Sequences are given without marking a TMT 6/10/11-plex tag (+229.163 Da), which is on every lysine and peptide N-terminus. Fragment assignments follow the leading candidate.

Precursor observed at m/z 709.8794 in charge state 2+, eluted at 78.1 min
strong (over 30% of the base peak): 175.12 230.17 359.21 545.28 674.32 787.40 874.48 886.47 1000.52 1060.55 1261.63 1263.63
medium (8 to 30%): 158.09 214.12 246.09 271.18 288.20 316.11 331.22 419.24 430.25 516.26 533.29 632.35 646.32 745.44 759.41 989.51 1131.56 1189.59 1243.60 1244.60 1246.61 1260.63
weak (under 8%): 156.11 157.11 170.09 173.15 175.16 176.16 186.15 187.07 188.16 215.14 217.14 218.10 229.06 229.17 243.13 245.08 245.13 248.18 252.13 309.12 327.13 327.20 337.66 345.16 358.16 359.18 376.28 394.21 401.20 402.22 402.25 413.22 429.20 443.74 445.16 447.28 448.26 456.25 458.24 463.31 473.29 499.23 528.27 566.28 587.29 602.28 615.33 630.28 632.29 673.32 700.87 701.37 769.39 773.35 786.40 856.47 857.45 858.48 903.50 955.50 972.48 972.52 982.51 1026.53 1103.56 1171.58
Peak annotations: y1-H2O (157.11); y1-NH3 (158.09); y1 (175.12); int AD (187.07); int VN (214.12); int EI-CO (215.14); int MI-CO (217.14); int NM-CO (218.10); cleaved tag (230.17); int EI (243.13); int DE (245.08); int MI (245.13); int NM (246.09); y2-NH3 (271.18); y2 (288.20); int ADE (316.11); int IVN (327.20); a1 (331.22); int VNM (345.16); int DEI (358.16); int NMI (359.18); b1 (359.21); y3-NH3 (402.22); a2 (402.25); y3 (419.24); int ADEI (429.20); b2 (430.25); int EIVN (456.25); int IVNM (458.24); y4-NH3 (516.26); y4 (533.29); b3 (545.28); y5-NH3 (615.33); y5 (632.35); a4 (646.32); b4 (674.32); parent-H2O^2 (700.87); parent-H2O^2 M+1 (701.37); y6 (745.44); a5 (759.41); b5-H2O (769.39); b5 (787.40); y7-H2O (856.47); y7-NH3 (857.45); a6 (858.48); y7 (874.48); b6 (886.47); y8-NH3 (972.48); a7 (972.52); b7-H2O (982.51); y8 (989.51); b7 (1000.52); y9 (1060.55); a8 (1103.56); b8 (1131.56)
Candidate peptides:
1) EADEIVNMIR (confidence 99%)
Modified residues: only the fixed ones
Theoretical neutral mass: 1417.7438 Da
Share of listed intensity explained: 77%
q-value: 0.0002
Order taken from the database: none

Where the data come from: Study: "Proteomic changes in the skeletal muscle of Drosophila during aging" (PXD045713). Source species: Drosophila melanogaster. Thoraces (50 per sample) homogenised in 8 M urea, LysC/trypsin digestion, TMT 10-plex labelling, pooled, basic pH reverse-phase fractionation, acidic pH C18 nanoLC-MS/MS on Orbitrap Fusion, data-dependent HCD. Sample details: run type: fraction series; strain: w1118; material: thorax (skeletal muscle), male; mixed conditions: age 1 week and 8 weeks; fraction: 8. The digestion used trypsin. Spectra were acquired by HCD fragmentation; the instrument was Orbitrap Fusion.